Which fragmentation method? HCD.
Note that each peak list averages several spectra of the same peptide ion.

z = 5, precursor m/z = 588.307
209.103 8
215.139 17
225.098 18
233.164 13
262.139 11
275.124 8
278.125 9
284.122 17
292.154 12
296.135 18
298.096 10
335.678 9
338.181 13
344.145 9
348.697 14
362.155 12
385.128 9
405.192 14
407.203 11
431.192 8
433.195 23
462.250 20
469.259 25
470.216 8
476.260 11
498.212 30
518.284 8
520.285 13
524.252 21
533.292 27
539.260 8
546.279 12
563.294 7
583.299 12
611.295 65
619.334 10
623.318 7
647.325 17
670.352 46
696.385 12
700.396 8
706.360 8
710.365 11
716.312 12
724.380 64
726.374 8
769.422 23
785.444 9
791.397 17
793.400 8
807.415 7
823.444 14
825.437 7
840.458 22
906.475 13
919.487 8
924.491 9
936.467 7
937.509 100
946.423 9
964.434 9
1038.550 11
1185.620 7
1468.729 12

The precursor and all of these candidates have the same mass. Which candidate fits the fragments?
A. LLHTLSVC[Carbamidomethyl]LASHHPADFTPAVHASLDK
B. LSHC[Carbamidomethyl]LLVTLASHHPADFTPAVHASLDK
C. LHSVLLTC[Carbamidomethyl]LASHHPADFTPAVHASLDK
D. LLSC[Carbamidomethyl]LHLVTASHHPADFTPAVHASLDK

B

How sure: 0.99
Peak annotations: 209.103 = HA internal; 215.139 = TL internal; 225.098 = SH internal; 262.139 = y2; 275.124 = HH internal; 278.125 = ASH-18 internal; 284.122 = PAD internal; 296.135 = ASH internal; 298.096 = HC[Carbamidomethyl] internal; 335.678 = y6^2; 338.181 = b3; 344.145 = SHH-18 internal; 362.155 = SHH internal; 385.128 = SHC[Carbamidomethyl] internal; 431.192 = PADF internal; 433.195 = ASHH internal; 462.250 = y4; 469.259 = y9^2; 470.216 = a4; 476.260 = PAVHA internal; 498.212 = b4; 533.292 = y5; 563.294 = PAVHAS internal; 583.299 = a5; 611.295 = b5; 670.352 = y6; 696.385 = a6; 706.360 = b6-18; 724.380 = b6; 726.374 = b13-18^2; 769.422 = y7; 823.444 = b7; 840.458 = y8; 906.475 = b8-18; 919.487 = y9-18; 924.491 = b8; 937.509 = y9; 1038.550 = y10; 1185.620 = y11; 1468.729 = y14